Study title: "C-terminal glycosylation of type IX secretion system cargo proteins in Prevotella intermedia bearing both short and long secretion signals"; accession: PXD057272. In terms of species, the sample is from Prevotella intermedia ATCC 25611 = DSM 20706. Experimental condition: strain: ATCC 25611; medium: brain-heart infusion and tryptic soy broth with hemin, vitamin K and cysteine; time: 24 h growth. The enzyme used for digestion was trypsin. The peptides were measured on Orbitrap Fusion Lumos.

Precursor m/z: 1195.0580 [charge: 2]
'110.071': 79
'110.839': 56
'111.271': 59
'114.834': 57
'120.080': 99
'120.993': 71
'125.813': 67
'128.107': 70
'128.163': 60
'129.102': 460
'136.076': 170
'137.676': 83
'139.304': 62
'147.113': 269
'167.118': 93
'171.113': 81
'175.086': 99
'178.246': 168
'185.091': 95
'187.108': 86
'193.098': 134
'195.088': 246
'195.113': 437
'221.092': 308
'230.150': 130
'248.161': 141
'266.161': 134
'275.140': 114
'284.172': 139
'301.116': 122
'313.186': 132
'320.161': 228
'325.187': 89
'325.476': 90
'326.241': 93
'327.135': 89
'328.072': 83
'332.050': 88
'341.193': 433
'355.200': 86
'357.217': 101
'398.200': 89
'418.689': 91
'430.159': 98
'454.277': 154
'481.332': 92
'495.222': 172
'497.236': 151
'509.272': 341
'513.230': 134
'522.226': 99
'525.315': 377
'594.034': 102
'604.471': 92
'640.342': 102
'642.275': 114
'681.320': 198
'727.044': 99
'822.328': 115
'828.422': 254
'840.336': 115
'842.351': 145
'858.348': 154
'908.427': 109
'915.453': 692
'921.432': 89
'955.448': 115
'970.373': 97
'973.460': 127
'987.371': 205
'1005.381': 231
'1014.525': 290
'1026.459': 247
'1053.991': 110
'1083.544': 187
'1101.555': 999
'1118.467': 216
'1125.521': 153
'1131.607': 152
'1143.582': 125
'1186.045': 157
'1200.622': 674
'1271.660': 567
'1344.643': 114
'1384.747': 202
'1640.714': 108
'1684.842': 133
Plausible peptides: {"[+42.0106]-LGQGDETDM[+15.9949]LAVSVSSTDAIGHK": "speculative"}
Observed mass: 2388.101 Da
Peak labels:
147.113: y_1
284.172: y_2
341.193: y_3
454.277: y_4
525.315: y_5
640.342: y_6
828.422: y_8
915.453: y_9
1014.525: y_10
1101.555: y_11
1200.622: y_12
1271.660: y_13
1384.747: y_14
398.200: b_4
513.230: b_5
642.275: b_6
858.348: b_8
1005.381: b_9
1118.467: b_10
129.102: y_1-H2O
266.161: y_2-H2O
1083.544: y_11-H2O
195.113: b_2-H2O
495.222: b_5-H2O
840.336: b_8-H2O
987.371: b_9-H2O
128.107: a_1
313.186: a_3
171.113: int(AV)
187.108: int(VS)
195.088: int(GH)
301.116: int(QGD)
430.159: int(QGDE)
110.071: imm. H